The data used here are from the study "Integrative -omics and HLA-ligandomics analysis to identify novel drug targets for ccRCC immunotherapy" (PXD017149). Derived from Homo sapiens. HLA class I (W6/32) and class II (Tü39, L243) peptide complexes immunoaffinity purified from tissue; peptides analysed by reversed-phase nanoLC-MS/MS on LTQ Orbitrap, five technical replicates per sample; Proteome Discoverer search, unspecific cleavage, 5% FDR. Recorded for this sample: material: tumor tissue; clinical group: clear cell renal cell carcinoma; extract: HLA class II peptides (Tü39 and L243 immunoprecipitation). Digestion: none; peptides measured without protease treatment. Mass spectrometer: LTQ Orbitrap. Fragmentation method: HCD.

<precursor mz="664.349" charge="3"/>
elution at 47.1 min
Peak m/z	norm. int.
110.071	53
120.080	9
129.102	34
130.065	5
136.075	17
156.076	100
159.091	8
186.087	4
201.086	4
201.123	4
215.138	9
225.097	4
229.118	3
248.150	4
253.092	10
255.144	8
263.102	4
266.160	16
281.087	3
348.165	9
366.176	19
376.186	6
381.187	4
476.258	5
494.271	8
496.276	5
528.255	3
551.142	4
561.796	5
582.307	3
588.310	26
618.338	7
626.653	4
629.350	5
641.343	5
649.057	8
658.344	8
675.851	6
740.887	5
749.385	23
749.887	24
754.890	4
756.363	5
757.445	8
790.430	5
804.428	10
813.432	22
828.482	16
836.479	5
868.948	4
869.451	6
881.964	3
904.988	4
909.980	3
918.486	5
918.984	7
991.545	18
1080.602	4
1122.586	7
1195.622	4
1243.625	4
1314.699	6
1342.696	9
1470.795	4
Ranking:
1) LDHKFDLMYAKRAFVH, secure, 99%
Molecular formula: C93H139N25O22S
Monoisotopic mass: 1990.0247 Da
Share of listed intensity explained: 78%
Measured neutral mass: 1990.025 Da
Annotation: 156.076 y1 | 110.071 immonium H | 588.310 y14+++ | 749.887 y12++ isotope | 749.385 y12++ | 813.432 y13++ | 366.176 b3 | 991.545 y8 | 136.075 immonium Y | 266.160 HK internal | 828.482 y7 | 253.092 DH internal | 804.428 y13-H2O++ | 348.165 b3-H2O | 120.080 immonium F | 757.445 y6 | 494.271 b4 | 658.344 prec-H2O+++ | 255.144 y2 | 618.338 y10++ | 1122.586 y9 | 918.984 b15++ isotope | 869.451 b7 | 675.851 y11++ | 376.186 FDL internal | 629.350 y5 | 918.486 b15++ | 476.258 b4-H2O | 496.276 y8++ | 641.343 b5 | 756.363 b6 | 561.796 y9++ | 225.097 DH-CO internal | 263.102 FD internal | 201.123 a2 | 868.948 b14++ | 626.653 y15+++ | 381.187 DHK internal | 528.255 DHKF internal | 229.118 b2 | 881.964 y14++